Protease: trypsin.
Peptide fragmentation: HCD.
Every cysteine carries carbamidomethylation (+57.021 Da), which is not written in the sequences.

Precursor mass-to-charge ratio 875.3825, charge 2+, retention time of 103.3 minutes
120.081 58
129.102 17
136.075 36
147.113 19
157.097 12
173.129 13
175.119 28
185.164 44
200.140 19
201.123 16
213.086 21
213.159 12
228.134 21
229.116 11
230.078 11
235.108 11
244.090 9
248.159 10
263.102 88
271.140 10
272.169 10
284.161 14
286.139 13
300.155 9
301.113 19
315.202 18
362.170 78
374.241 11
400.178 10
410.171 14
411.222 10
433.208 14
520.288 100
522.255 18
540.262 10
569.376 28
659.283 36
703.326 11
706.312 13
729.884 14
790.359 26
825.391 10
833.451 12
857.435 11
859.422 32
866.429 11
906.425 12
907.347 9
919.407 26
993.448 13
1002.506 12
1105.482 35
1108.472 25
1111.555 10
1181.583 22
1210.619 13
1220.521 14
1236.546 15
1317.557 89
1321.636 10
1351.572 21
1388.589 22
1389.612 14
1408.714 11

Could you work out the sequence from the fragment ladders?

A neutral mass of 1748.750 Da follows from the precursor at m/z 875.3825 with charge 2+.

From a start of water plus a proton (19.018), the y ions read from the C-terminal end:
y1 147.113: +128.095 = K
y2 248.159: +101.046 = T
y3 411.222: +163.063 = Y
y4 540.262: +129.040 = E
y5 703.326: +163.064 = Y
y6 790.359: +87.033 = S
y7 919.407: +129.048 = E
y8 1105.482: +186.075 = W
y9 1220.521: +115.039 = D
y10 1317.557: +97.036 = P
y11 1388.589: +71.032 = A
Whole peptide (MH+) minus the last y ion: 361.17 = unidentified residues

Reading the b ions from the N-terminus, with a proton (1.007) as the start:
b2 263.102: +262.095 = possibly D + F, or M + M (order not shown)
b3 362.170: +99.068 = V
b4 433.208: +71.038 = A

These singly charged ions give only part of the sequence: (262.095 Da)VAPDWESYEYTK.

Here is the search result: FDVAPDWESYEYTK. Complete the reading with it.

262.095: FD, 262.095 by calculation
Whole peptide: calculated 1748.757 Da, measured 1748.750.

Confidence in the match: very high, 99%
Annotated peaks: immonium F (120.08); y1-H2O (129.10); immonium Y (136.08); y1 (147.11); internal PD (213.09); a2 (235.11); y2 (248.16); b2 (263.10); internal DVA (286.14); b3 (362.17); y3 (411.22); b4 (433.21); y4-H2O (522.26); y4 (540.26); y10++ (659.28); y5 (703.33); y6 (790.36); y7 (919.41); y8 (1105.48); y9 (1220.52); y10 (1317.56); y11 (1388.59)